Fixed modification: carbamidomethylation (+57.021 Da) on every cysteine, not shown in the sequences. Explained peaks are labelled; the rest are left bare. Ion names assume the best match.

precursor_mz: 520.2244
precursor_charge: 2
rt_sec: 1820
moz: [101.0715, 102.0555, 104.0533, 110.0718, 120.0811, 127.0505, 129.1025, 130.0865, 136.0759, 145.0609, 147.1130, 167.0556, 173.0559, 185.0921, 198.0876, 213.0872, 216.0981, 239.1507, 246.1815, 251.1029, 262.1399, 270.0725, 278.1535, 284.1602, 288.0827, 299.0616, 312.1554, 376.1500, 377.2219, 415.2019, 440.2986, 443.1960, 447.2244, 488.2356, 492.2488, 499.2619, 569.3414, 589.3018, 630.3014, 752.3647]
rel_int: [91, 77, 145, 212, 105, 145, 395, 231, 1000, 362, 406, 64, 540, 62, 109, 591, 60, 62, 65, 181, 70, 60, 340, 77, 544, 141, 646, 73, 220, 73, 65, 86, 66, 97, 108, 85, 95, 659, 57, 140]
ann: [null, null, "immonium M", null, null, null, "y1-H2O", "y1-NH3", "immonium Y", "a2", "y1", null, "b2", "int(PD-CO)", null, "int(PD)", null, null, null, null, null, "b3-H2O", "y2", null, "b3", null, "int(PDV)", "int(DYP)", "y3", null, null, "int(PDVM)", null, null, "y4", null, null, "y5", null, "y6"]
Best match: N[+0.9840]GDYPDVMK
Estimated confidence: 0.98
Modified residues: deamidation on N1
Elemental formula: C44H66N10O17S
Calculated monoisotopic mass: 1038.4328 Da
Matched intensity: 77%
Organism: Mus musculus
Precursor neutral mass: 1038.434 Da
Stretches of unproven order: N1-G2

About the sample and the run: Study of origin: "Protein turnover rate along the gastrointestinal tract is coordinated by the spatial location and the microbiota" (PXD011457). Taxonomy: Mus musculus. The sample: fraction: SAX fraction pH 3. Digestion enzyme: trypsin. Precursors were fragmented using HCD.